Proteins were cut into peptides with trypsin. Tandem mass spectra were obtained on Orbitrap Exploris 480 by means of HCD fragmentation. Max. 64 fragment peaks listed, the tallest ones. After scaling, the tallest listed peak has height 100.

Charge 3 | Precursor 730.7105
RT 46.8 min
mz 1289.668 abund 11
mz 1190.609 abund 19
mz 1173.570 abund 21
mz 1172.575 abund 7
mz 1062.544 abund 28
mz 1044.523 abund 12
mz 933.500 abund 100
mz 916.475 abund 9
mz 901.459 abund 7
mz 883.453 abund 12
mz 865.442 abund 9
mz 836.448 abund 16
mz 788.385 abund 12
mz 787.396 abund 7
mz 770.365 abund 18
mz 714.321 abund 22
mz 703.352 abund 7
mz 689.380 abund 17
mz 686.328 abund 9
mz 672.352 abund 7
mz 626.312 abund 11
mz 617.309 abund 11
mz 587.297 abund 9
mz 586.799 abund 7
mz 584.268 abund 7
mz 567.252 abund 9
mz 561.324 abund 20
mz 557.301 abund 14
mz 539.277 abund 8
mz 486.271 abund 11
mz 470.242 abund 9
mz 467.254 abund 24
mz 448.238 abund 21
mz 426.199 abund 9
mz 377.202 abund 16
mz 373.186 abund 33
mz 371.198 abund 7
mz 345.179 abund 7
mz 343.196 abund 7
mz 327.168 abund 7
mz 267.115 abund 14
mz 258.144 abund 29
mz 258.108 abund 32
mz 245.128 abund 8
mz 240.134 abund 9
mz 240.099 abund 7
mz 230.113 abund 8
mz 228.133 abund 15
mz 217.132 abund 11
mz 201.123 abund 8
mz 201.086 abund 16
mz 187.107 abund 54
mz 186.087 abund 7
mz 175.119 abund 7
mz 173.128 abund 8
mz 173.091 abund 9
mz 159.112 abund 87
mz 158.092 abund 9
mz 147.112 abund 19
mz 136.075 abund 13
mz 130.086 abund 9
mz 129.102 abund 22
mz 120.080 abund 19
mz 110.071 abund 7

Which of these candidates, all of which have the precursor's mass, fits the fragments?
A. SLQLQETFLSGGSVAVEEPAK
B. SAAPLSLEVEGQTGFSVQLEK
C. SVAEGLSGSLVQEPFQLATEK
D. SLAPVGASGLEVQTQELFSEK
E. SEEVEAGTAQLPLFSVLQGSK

C
The number of matched b and y ions is 3 for A, 3 for B, 14 for C, 2 for D and 1 for E.

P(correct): 99%
Peak identities: Imm-F 120.080 | y(1)-H2O 129.102 | y(1)-NH3 130.086 | y(1) 147.112 | a(2) 159.112 | int. AT 173.091 | int. LS-CO 173.128 | b(2) 187.107 | int. AE 201.086 | int. LS 201.123 | int. PF-CO 217.132 | int. VQ 228.133 | int. QE-CO 230.113 | int. QE-H2O 240.099 | b(3)-H2O 240.134 | int. PF 245.128 | int. QE 258.108 | b(3) 258.144 | int. PFQ 373.186 | y(3) 377.202 | b(5)-H2O 426.199 | y(4) 448.238 | y(8)++ 467.254 | int. PFQL 486.271 | b(6)-H2O 539.277 | y(5) 561.324 | y(10)-H2O++ 586.799 | y(10)-NH3++ 587.297 | b(7)-H2O 626.312 | y(6)-NH3 672.352 | y(6) 689.380 | b(9)-H2O 770.365 | y(7) 836.448 | b(10)-H2O 883.453 | b(10) 901.459 | y(8)-NH3 916.475 | y(8) 933.500 | y(9)-H2O 1044.523 | y(9) 1062.544 | y(10)-NH3 1173.570 | y(10) 1190.609 | y(11) 1289.668